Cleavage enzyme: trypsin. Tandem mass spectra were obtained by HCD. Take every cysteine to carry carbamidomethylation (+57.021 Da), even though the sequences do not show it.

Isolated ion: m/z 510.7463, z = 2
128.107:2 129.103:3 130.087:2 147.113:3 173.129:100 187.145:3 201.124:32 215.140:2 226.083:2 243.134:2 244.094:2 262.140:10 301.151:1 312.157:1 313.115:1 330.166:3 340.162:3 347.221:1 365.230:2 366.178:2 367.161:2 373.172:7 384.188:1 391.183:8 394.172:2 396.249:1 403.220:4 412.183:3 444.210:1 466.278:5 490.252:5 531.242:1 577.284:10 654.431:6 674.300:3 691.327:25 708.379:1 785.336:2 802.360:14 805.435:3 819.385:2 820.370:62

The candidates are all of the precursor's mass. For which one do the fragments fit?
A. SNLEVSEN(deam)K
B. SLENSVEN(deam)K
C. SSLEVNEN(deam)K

B, that is, SLENSVEN(deam)K. The number of matched b and y ions is 5 for A, 11 for B and 3 for C.

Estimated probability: 0.99
What each peak is: [(129.103, "y1-H2O"), (130.087, "y1-NH3"), (147.113, "y1"), (173.129, "a2"), (201.124, "b2"), (215.140, "LE-CO internal"), (226.083, "EN-H2O internal"), (243.134, "LE internal"), (244.094, "EN internal"), (262.140, "y2"), (301.151, "NSV internal"), (312.157, "b3-H2O"), (330.166, "b3"), (373.172, "y3-H2O"), (391.183, "y3"), (444.210, "b4"), (490.252, "y4"), (531.242, "b5"), (577.284, "y5"), (674.300, "y6-NH3"), (691.327, "y6"), (802.360, "y7-H2O"), (820.370, "y7")]